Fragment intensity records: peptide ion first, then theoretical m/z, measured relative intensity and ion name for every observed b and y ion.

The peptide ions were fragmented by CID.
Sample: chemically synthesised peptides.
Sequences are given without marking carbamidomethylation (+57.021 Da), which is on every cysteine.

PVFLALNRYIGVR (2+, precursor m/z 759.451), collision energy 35
274.187	4	y2
331.209	21	y3
344.197	51	b3
382.232	3	y6++
439.254	4	y7++
444.293	22	y4
456.277	17	b8++
457.281	28	b4
495.796	4	y8++
528.318	40	b5
531.314	10	y9++
537.808	8	b9++
587.856	11	y10++
594.350	8	b10++
607.356	46	y5
622.861	16	b11++
641.402	20	b6
661.391	41	y11++
672.395	10	b12++
710.925	19	y12++
763.457	2	y6
877.500	13	y7
911.546	37	b8
990.584	14	y8
1061.621	11	y9
1074.609	20	b9
1174.705	5	y10
1187.693	46	b10
1244.715	19	b11
1321.774	3	y11
1343.783	100	b12
1420.842	2	y12

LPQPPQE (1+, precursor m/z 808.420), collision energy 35
276.119	1	y2
373.172	22	y3
436.255	2	b4
470.225	100	y4
598.283	5	y5
661.367	7	b6
695.336	6	y6

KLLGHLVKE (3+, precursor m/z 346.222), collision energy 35
148.060	9	y1
244.658	7	y4++
275.179	14	b5++
276.155	10	y2
313.187	9	y5++
331.721	2	b6++
375.224	15	y3
381.255	8	b7++
398.240	44	y7++
412.292	2	b4
454.782	100	y8++
488.308	23	y4
549.351	5	b5
625.367	1	y5
682.388	9	y6
761.503	3	b7

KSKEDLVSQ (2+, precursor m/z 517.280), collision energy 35
147.076	3	y1
216.134	9	b2
234.108	49	y2
333.177	4	y3
344.229	4	b3
400.729	9	b7++
409.716	1	y7++
444.245	17	b8++
446.261	4	y4
453.232	8	y8++
473.272	22	b4
561.288	2	y5
588.299	8	b5
690.330	1	y6
701.383	11	b6
800.451	100	b7
818.425	2	y7
887.483	36	b8
905.457	16	y8

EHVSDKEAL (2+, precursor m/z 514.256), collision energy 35
203.139	14	y2
267.109	40	b2
332.182	2	y3
348.669	8	b6++
366.177	47	b3
413.190	4	b7++
448.709	52	b8++
449.735	22	y8++
453.209	4	b4
460.277	18	y4
568.236	6	b5
575.304	19	y5
662.336	100	y6
696.331	5	b6
761.404	89	y7
825.374	6	b7
896.411	7	b8

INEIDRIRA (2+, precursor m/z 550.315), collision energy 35
228.134	5	b2
246.156	2	y2
258.174	11	y4++
357.177	7	b3
359.240	2	y3
372.230	12	y6++
427.740	4	b7++
436.751	17	y7++
470.261	8	b4
505.791	36	b8++
515.341	100	y4
585.288	5	b5
741.389	3	b6
854.473	2	b7
872.495	3	y7

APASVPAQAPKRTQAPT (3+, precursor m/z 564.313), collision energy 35
169.097	2	b2
217.118	1	y2
240.134	3	b3
327.166	2	b4
337.185	2	y6++
426.235	6	b5
449.759	1	y8++
517.262	21	y5
633.352	50	y12++
682.886	10	y13++
702.391	1	b14++
726.402	28	y14++
737.910	2	b15++
761.920	100	y15++
786.436	2	b16++
801.458	1	y7
810.447	6	y16++

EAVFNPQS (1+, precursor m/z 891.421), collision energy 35
331.161	100	y3
445.204	41	y4
561.267	65	b5
592.273	20	y5
658.320	9	b6
691.341	12	y6
786.378	32	b7

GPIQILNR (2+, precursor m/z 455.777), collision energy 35
155.081	15	b2
175.119	5	y1
268.166	20	b3
289.162	40	y2
322.198	2	y5++
378.740	22	y6++
396.224	24	b4
402.246	74	y3
427.266	19	y7++
509.308	28	b5
515.330	74	y4
622.392	23	b6
643.389	100	y5
736.435	5	b7
756.473	21	y6

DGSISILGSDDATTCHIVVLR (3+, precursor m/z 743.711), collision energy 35
260.088	2	b3
373.172	2	b4
387.271	2	y3
460.204	2	b5
486.340	2	y4
499.284	2	y8++
549.808	3	y9++
573.288	5	b6
585.327	3	y10++
599.424	2	y5
642.840	3	y11++
686.372	13	b7
700.354	10	y12++
736.483	2	y6
772.380	100	y14++
828.922	74	y15++
830.425	19	b9
872.396	2	b17++
885.464	20	y16++
896.513	2	y7
921.931	1	b18++
928.980	64	y17++
945.452	1	b10
985.522	9	y18++
997.561	2	y8
1029.038	2	y19++
1098.609	1	y9

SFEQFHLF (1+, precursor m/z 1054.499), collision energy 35
416.229	9	y3
563.298	2	y4
639.277	4	b5
691.356	3	y5
776.336	39	b6
820.399	3	y6
889.420	100	b7